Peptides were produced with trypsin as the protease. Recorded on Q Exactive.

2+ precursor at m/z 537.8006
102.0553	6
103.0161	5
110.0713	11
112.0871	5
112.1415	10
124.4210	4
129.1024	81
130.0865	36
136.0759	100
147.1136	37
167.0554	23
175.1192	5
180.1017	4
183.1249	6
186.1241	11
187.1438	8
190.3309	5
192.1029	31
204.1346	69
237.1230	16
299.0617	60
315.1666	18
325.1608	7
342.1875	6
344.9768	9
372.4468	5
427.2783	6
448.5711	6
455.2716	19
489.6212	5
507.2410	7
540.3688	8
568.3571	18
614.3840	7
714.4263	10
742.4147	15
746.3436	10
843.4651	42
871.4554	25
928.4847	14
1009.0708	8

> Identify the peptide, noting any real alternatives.
RANILSSEGK (prob. 0.99)

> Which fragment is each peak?
147.1136 is y1 | 204.1346 is y2 | 507.2410 is y5 | 342.1875 is b3 | 455.2716 is b4 | 568.3571 is b5 | 742.4147 is b7 | 871.4554 is b8 | 928.4847 is b9 | 129.1024 is y1-18 | 130.0865 is y1-17 | 186.1241 is y2-18 | 315.1666 is y3-18 | 325.1608 is b3-17 | 427.2783 is a4 | 714.4263 is a7 | 843.4651 is a8 | 102.0553 is imm E | 112.0871 is imm R-17

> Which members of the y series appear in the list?
y1, y2 and y5.

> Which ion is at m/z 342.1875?
m/z 342.1875 represents b3, namely the first 3 residues (RAN), charge 1+.

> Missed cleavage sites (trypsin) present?
Cleavage was missed after R1, for a total of 1.